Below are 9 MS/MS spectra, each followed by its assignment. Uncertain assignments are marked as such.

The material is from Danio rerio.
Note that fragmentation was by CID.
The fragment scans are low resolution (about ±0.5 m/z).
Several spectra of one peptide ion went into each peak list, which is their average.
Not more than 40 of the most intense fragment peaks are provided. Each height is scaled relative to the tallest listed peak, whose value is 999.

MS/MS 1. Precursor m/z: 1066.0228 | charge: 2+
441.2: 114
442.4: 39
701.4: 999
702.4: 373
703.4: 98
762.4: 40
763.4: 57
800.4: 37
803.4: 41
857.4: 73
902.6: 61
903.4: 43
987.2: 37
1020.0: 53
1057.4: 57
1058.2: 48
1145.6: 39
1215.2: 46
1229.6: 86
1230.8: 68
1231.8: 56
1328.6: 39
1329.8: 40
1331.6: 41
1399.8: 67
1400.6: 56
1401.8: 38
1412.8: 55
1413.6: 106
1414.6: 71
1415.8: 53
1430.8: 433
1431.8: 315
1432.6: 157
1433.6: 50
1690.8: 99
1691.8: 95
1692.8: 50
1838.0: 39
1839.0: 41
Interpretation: GIEFDAVAVNEEGVPYFFK (high, 99%)
Theoretical neutral mass: 2130.0310 Da; Bond coverage: 9 of 18; Source protein: Hemopexin (hpx, Q6PHG2); Species: Danio rerio; Residues the ladder does not order: G1-V7, N10-E11, P15-Y16, F18-K19
Fragment assignments:
- 441.2: y3 +FFK
- 701.4: y5 +PY
- 800.4: y6 +V
- 857.4: y7 +G
- 1229.6: y10 +NEE
- 1328.6: y11 +V
- 1399.8: y12 +A
- 803.4: b8
- 902.6: b9 +V
- 1145.6: b11 +NE
- 1331.6: b13 +EG
- 1430.8: b14 +V
- 1690.8: b16 +PY
- 1838.0: b17 +F
- 1412.8: b14-H2O
- 1413.6: b14-NH3
- 442.4: y3 M+1
- 702.4: y5 M+1
- 903.4: b9 M+1
- 1414.6: b14-NH3 M+1
- 1431.8: b14 M+1
- 1691.8: b16 M+1
- 1839.0: b17 M+1

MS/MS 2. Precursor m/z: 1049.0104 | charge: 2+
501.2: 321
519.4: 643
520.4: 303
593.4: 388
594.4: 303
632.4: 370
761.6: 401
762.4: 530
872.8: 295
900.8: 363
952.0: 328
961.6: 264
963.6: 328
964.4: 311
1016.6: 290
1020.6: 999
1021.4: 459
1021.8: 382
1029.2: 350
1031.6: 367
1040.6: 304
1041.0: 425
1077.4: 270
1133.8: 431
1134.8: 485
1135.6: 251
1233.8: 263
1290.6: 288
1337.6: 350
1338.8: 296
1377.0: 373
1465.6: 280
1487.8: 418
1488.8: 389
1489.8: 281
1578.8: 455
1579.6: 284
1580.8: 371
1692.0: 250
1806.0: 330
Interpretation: KYDADQSGVIGSDELPGAFK (fairly high, 90%)
Theoretical neutral mass: 2096.0062 Da; Bond coverage: 9 of 19; Residues the ladder does not order: K1-Y2, D3-D5, S7-V9, S12-D13, P16-K20
Fragment assignments:
- 519.4: y5
- 632.4: y6 +L
- 761.6: y7 +E
- 963.6: y9 +SD
- 1020.6: y10 +G
- 1133.8: y11 +I
- 1377.0: y14 +SGV
- 1806.0: y18
- 593.4: b5
- 1077.4: b10
- 1134.8: b11 +G
- 1465.6: b14 +SDE
- 1578.8: b15 +L
- 520.4: y5 M+1
- 1021.4: y10 M+1

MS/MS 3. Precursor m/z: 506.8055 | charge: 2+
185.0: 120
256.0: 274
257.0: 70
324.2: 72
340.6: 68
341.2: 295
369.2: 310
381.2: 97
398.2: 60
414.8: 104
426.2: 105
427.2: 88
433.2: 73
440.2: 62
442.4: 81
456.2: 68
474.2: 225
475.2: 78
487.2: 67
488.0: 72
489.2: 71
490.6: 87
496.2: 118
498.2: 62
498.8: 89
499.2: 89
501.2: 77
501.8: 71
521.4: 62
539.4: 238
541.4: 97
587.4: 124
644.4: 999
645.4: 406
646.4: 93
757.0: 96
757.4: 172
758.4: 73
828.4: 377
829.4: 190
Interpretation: IAAIGLPTEK (high, 99%)
Theoretical neutral mass: 1011.5964 Da; Bond coverage: 5 of 9; Residues the ladder does not order: I1-A2, P7-K10
Fragment assignments:
- 474.2: y4
- 587.4: y5 +L
- 644.4: y6 +G
- 757.4: y7 +I
- 828.4: y8 +A
- 414.8: y8++
- 185.0: b2 +IA
- 256.0: b3 +A
- 369.2: b4 +I
- 426.2: b5 +G
- 539.4: b6 +L
- 456.2: y4-H2O
- 521.4: b6-H2O
- 341.2: a4
- 398.2: a5
- 475.2: y4 M+1
- 645.4: y6 M+1
- 758.4: y7 M+1
- 829.4: y8 M+1

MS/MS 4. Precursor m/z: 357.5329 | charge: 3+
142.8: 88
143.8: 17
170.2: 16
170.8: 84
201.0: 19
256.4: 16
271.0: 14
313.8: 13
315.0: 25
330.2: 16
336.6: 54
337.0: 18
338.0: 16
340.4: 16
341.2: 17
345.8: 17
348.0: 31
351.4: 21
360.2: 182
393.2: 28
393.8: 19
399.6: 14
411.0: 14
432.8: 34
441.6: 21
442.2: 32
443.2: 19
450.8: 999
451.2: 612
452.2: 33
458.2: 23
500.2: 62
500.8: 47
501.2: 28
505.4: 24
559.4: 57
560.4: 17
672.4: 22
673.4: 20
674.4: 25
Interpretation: AVDLITSSHK (high, 99%)
Theoretical neutral mass: 1069.5768 Da; Bond coverage: 7 of 9; Residues the ladder does not order: H9-K10
Fragment assignments:
- 142.8: y2++ +HK
- 458.2: y4 +SS
- 559.4: y5 +T
- 672.4: y6 +I
- 336.6: y6++
- 393.2: y7++ +L
- 450.8: y8++ +D
- 500.2: y9++ +V
- 170.8: b2 +AV
- 560.4: y5 M+1

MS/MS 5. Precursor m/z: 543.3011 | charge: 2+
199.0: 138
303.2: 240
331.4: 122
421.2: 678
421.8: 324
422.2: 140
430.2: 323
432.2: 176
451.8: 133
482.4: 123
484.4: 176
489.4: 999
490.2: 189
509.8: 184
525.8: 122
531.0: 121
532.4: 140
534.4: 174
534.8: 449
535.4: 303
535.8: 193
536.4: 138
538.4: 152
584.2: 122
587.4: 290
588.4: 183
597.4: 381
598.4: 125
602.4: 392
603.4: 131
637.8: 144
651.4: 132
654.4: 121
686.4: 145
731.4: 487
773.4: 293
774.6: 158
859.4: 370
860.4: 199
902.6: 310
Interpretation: LLQELGEQR (high, 99%)
Theoretical neutral mass: 1084.5877 Da; Bond coverage: 6 of 8; Residues the ladder does not order: Q8-R9
Fragment assignments:
- 303.2: y2 +QR
- 432.2: y3 +E
- 489.4: y4 +G
- 602.4: y5 +L
- 731.4: y6 +E
- 859.4: y7 +Q
- 430.2: y7++
- 484.4: b4
- 597.4: b5 +L
- 654.4: b6 +G
- 534.4: precursor-H2O++
- 490.2: y4 M+1
- 598.4: b5 M+1
- 603.4: y5 M+1
- 860.4: y7 M+1

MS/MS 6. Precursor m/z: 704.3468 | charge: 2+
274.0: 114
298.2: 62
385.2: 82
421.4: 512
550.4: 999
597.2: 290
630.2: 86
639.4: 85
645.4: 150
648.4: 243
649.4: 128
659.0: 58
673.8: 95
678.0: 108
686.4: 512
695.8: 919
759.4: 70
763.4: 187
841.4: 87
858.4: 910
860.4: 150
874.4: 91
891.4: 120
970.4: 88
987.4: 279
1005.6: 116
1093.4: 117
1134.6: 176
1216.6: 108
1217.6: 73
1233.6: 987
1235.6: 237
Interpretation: [Acetyl]-ATTSNQNVEFVR (high, 99%)
Theoretical neutral mass: 1406.6790 Da; Bond coverage: 9 of 11; Source protein: Uricase (uox, Q6DG85); Species: Danio rerio; Residues the ladder does not order: A1-T2, T3-S4
Fragment assignments:
- 274.0: y2 +VR
- 421.4: y3 +F
- 550.4: y4 +E
- 763.4: y6 +NV
- 891.4: y7 +Q
- 1005.6: y8 +N
- 597.2: y10++ +TS
- 645.4: b6
- 759.4: b7 +N
- 858.4: b8 +V
- 987.4: b9 +E
- 1134.6: b10 +F
- 1233.6: b11 +V
- 874.4: y7-NH3
- 298.2: b3-H2O
- 385.2: b4-H2O
- 841.4: b8-NH3
- 970.4: b9-NH3
- 1216.6: b11-NH3
- 695.8: precursor-H2O++
- 1217.6: b11-NH3 M+1

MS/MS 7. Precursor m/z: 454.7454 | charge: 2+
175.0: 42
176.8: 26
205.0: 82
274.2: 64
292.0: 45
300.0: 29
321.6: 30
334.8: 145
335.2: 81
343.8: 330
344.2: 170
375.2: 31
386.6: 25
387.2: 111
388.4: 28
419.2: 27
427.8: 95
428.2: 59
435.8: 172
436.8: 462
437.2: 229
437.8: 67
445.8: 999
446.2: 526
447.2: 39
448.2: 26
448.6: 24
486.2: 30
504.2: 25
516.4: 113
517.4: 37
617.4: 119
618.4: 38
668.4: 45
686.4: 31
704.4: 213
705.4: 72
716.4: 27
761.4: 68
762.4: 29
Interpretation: FGSTEIVR (high, 99%)
Theoretical neutral mass: 907.4763 Da; Bond coverage: 6 of 7; Residues the ladder does not order: I6-V7
Fragment assignments:
- 175.0: y1 +R
- 387.2: y3 +IV
- 516.4: y4 +E
- 617.4: y5 +T
- 704.4: y6 +S
- 761.4: y7 +G
- 205.0: b2 +FG
- 292.0: b3 +S
- 686.4: y6-H2O
- 343.8: y6-H2O++
- 375.2: b4-H2O
- 504.2: b5-H2O
- 716.4: b7-H2O
- 445.8: precursor-H2O++
- 388.4: y3 M+1
- 517.4: y4 M+1
- 618.4: y5 M+1
- 705.4: y6 M+1
- 762.4: y7 M+1

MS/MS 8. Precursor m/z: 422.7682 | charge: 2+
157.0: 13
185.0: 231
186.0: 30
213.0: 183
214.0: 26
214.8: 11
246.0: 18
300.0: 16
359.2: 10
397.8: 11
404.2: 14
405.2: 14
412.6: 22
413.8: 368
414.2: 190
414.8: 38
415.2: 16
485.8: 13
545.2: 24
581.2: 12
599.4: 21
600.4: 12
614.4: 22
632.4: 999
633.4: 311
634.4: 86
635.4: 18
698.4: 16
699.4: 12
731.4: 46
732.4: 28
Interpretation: IVSWLVK (high, 99%)
Theoretical neutral mass: 843.5218 Da; Bond coverage: 4 of 6; Residues the ladder does not order: W4-L5, V6-K7
Fragment assignments:
- 545.2: y4
- 632.4: y5 +S
- 731.4: y6 +V
- 213.0: b2 +IV
- 599.4: b5 +SWL
- 614.4: y5-H2O
- 185.0: a2
- 413.8: precursor-H2O++
- 633.4: y5 M+1
- 732.4: y6 M+1

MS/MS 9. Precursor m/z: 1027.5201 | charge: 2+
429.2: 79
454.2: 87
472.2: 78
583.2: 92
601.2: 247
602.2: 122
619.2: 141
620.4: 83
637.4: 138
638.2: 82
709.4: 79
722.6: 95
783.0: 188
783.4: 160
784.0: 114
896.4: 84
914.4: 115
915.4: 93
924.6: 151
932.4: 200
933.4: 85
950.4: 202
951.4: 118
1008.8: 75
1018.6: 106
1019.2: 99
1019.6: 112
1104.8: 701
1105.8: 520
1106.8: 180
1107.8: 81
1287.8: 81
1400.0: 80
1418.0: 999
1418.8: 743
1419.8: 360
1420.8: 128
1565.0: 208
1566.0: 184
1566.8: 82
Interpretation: DGSTEFPSEPATLTFTILK (low, 60%); else anything else (low, 40%)
Fragment assignments:
- 722.6: y6
- 1104.8: y10
- 1418.0: y13 +PSE
- 709.4: y13++
- 1565.0: y14 +F
- 783.0: y14++
- 637.4: b6
- 950.4: b9 +PSE
- 1400.0: y13-H2O
- 472.2: b5-H2O
- 932.4: b9-H2O
- 1018.6: precursor-H2O++
- 933.4: b9-H2O M+1
- 951.4: b9 M+1
- 1105.8: y10 M+1
- 1418.8: y13 M+1
- 1566.0: y14 M+1